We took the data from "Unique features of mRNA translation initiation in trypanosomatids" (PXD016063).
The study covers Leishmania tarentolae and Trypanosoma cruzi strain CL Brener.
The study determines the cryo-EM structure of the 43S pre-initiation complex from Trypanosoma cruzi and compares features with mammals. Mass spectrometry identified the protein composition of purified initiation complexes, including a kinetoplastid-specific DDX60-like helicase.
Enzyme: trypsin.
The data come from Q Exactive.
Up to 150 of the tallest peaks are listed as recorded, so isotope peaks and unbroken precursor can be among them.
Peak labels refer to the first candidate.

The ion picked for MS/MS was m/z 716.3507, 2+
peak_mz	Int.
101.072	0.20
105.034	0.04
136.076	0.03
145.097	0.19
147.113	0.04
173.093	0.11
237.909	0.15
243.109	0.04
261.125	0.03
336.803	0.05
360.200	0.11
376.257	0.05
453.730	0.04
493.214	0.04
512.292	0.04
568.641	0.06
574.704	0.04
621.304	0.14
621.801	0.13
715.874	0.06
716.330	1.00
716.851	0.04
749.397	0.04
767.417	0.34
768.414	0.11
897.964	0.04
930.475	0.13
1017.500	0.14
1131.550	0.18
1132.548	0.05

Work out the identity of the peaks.
* 147.11 = y1
* 376.26 = y3
* 767.42 = y6
* 930.48 = y7
* 1017.50 = y8
* 1131.55 = y9
* 173.09 = b2
* 749.40 = y6-H2O
* 621.30 = y10-H2O^2
* 145.10 = a2
* 243.11 = QN internal
* 261.13 = YP internal
* 493.21 = PYMT internal
* 101.07 = Imm-Q
* 136.08 = Imm-Y
* 621.80 = y10-H2O^2 M+1
* 768.41 = y6 M+1
* 1132.55 = y9 M+1

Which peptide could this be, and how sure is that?
TAQNSYPYMTKK
Reliability: 0.99

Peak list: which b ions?
b2.

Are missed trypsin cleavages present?
1, after K11.

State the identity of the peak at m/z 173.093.
Assignment for m/z 173.093: b2, i.e. the first 2 residues (TA), charge 1+.